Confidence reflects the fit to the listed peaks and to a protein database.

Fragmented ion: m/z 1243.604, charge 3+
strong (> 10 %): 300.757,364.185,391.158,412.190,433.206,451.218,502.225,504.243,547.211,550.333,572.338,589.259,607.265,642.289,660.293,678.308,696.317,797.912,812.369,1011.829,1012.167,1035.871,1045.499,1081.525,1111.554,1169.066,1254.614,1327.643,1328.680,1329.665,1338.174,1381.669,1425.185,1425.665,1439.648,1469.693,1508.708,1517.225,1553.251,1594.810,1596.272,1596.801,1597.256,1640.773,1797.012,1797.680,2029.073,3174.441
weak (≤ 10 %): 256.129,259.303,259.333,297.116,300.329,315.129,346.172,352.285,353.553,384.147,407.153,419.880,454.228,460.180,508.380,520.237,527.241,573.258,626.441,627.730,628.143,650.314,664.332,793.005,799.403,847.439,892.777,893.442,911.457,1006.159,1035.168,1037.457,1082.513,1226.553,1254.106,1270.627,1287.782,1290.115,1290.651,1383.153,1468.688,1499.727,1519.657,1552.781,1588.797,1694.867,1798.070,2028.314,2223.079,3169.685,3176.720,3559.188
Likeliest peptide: SYLSSSAPSSSPAGLDGSQQGAVPGLGPKPGCTDLGTGPK
Posterior probability: 0.90
Lower-ranked matches: none in contention
Formula: C158H254N44O58S
Calculated mass: 3727.7999 Da
Intensity explained: 49%
Backbone bonds with an ion: 19 of 39
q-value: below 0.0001
Protein match: LIM domain-containing protein 1 (LIMD1, Q9UGP4)
Measured neutral mass: 3727.790 Da
Ion assignments:
- 572.338: y(6)
- 1045.499: y(11)
- 1270.627: y(13)
- 1327.643: y(14)
- 664.332: y(14) 2+
- 1594.810: y(17)
- 797.912: y(17) 2+
- 847.439: y(18) 2+
- 911.457: y(20) 2+
- 1111.554: y(24) 2+
- 1169.066: y(25) 2+
- 1254.106: y(27) 2+
- 1338.174: y(29) 2+
- 1381.669: y(30) 2+
- 1425.185: y(31) 2+
- 1468.688: y(32) 2+
- 1517.225: y(33) 2+
- 1552.781: y(34) 2+
- 1596.272: y(35) 2+
- 364.185: b(3)
- 451.218: b(4)
- 696.317: b(7)
- 1329.665: y(29)-NH3 2+
- 1508.708: y(33)-NH3 2+
- 346.172: b(3)-H2O
- 433.206: b(4)-H2O
- 520.237: b(5)-H2O
- 607.265: b(6)-H2O
- 678.308: b(7)-H2O
- 256.129: internal SAP
- 454.228: internal PAGLD
- 527.241: internal PSSSPA
- 550.333: internal PGLGPK
- 1254.614: y(27) 2+ 13C

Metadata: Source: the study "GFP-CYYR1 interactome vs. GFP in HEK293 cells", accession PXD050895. Sample organism: Homo sapiens. The study asks which proteins interact with the previously uncharacterised protein CYYR1. HEK293 cells were transfected with GFP-CYYR1 or GFP alone, and lysates were purified on GFP-Trap resin and compared by label-free quantitative proteomics, with five biological replicates per condition. Recorded for this sample: strain: HEK293; material: cell lysate; extract: GFP-Trap affinity pull-down. Digestion was done with trypsin. Mass spectrometer: Q Exactive HF-X. Fragmentation method: HCD.